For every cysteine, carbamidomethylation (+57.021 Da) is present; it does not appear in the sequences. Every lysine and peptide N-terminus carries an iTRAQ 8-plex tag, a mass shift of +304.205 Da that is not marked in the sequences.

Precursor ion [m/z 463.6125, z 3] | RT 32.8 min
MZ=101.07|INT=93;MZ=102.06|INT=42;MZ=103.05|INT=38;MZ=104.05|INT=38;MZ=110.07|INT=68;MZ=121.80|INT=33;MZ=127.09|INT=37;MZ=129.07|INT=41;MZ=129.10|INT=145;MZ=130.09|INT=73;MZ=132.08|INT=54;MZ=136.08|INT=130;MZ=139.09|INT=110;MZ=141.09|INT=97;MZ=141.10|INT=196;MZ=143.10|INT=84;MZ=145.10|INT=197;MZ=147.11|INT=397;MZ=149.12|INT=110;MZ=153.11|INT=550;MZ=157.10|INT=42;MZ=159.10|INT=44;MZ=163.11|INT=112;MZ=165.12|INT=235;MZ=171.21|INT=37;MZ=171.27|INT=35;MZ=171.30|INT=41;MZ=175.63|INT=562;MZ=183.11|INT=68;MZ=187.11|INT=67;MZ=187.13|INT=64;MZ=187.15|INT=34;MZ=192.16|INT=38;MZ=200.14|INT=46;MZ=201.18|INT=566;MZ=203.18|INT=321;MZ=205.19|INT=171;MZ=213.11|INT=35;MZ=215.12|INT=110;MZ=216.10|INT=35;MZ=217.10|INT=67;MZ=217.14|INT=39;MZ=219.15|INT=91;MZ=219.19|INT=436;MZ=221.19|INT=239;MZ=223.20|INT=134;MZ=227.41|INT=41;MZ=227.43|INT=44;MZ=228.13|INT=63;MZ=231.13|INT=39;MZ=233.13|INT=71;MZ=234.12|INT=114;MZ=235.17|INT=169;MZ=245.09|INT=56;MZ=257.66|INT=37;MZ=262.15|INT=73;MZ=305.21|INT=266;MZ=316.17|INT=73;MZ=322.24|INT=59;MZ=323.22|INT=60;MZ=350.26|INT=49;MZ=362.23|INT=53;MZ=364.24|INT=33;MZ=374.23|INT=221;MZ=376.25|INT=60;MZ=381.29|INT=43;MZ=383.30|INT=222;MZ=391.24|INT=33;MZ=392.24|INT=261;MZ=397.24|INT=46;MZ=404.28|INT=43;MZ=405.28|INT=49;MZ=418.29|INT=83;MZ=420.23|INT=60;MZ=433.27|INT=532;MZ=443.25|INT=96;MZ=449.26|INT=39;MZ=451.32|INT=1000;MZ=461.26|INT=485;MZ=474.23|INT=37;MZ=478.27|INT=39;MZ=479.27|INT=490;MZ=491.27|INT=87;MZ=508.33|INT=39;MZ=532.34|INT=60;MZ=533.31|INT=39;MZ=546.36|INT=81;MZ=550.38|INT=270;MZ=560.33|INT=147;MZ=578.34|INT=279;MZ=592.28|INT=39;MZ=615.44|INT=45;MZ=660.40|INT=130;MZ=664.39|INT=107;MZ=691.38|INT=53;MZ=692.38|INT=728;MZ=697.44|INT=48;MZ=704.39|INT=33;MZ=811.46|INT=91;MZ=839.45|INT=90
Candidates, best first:
1. SSVNFVK (0.98)
Modifications: only the fixed ones | Calculated mass: 1387.8285 Da | Mass error: -9.2 ppm | From protein: Heat shock protein family A (Hsp70) member 12B (HSPA12B, A0A8C2QV35) | Location: 433-439 | Organism: Capra hircus | Precursor neutral mass: 1387.816 Da
Interpreted peaks:
y_1 451.32
y_2 550.38
y_3 697.44
b_1 392.24
b_2 479.27
b_3 578.34
b_4 692.38
b_5 839.45
b_2-H2O 461.26
b_3-H2O 560.33
a_1 364.24
a_4 664.39
tag ion 305.21

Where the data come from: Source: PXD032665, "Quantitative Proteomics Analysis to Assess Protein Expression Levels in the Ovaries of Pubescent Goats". The biological material was derived from Capra hircus. Conditions of this sample: strain: Anhui white goat; material: ovary; itraq mix: prepubertal and pubertal ovaries. Digestion of the proteins employed trypsin. Acquisition instrument: Q Exactive HF.